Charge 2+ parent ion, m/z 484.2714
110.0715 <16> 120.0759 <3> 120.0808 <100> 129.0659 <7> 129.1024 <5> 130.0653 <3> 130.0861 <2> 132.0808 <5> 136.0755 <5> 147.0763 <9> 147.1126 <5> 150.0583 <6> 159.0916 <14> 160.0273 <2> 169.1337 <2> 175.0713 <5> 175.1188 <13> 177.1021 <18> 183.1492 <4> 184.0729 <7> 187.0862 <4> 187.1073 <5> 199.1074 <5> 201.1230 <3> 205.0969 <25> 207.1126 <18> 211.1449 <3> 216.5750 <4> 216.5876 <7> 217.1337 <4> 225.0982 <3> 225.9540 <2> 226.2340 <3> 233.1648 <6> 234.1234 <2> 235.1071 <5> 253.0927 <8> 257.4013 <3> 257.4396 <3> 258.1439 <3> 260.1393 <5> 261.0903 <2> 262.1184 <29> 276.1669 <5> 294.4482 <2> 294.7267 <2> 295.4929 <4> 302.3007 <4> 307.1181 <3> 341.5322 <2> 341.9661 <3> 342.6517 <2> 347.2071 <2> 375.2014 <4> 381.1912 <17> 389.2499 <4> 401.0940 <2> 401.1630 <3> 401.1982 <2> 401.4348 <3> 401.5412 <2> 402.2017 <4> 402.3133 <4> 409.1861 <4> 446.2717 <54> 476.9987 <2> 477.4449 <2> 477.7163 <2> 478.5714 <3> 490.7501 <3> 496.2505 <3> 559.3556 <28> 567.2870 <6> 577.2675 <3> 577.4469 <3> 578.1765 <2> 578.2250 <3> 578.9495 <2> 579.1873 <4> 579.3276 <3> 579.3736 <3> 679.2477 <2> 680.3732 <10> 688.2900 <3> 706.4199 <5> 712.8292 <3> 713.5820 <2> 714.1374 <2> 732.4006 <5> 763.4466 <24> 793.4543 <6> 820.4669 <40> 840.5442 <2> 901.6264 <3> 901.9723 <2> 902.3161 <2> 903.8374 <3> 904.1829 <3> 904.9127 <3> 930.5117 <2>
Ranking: {"FGGFIGITR": 0.99}
PTMs: none | Chemical formula: C46H70N12O11 | Explained intensity: 53% | Cleavages seen: 8 of 8 | Protein match: Uncharacterized protein (A0A0F7SR94) | Taxon: Phaffia rhodozyma | Neutral mass: 966.528 Da | Order taken from the database: none
Peak annotations: F immonium at 120.0808, y1 at 175.1188, a2 at 177.1021, b2-H2O at 187.0862, b2 at 205.0969, a3 at 234.1234, b3 at 262.1184, y2 at 276.1669, internal GGFI at 375.2014, a4 at 381.1912, y3 at 389.2499, b4 at 409.1861, y4 at 446.2717, y5 at 559.3556, y6 at 706.4199, y7 at 763.4466, y8 at 820.4669

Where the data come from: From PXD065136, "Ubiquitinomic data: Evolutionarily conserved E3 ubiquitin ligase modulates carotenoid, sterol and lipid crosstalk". Sample species: Phaffia rhodozyma. The digest was prepared with trypsin. Acquisition details: instrument Q Exactive HF-X, fragmentation HCD.